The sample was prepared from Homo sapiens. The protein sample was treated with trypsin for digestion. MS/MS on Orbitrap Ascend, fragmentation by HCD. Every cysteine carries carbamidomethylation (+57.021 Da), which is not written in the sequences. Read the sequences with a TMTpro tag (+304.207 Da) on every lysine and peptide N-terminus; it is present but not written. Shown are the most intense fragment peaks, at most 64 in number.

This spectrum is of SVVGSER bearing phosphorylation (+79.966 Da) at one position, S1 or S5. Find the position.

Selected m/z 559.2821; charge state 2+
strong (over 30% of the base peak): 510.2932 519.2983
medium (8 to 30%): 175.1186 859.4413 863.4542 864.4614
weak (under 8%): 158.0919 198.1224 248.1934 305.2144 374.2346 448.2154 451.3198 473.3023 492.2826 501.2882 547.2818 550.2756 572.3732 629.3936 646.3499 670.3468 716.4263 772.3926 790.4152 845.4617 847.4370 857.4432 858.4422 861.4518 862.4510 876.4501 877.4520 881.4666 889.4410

Ion evidence (y4 at 448.2154, y6 at 646.3499 and b3 at 670.3468) fits S1, not S5. The modification is assigned to S1: S[+79.9663]VVGSER.

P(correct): 99%
Peak labels:
158.0919,y1-NH3
175.1186,y1
305.2144,whole tag
448.2154,y4
473.3023,b2-H3PO4
510.2932,p-H3PO4²⁺
547.2818,y5
550.2756,p-H2O²⁺
572.3732,b3-H3PO4
629.3936,b4-H3PO4
646.3499,y6
670.3468,b3
716.4263,b5-H3PO4
845.4617,b6-H3PO4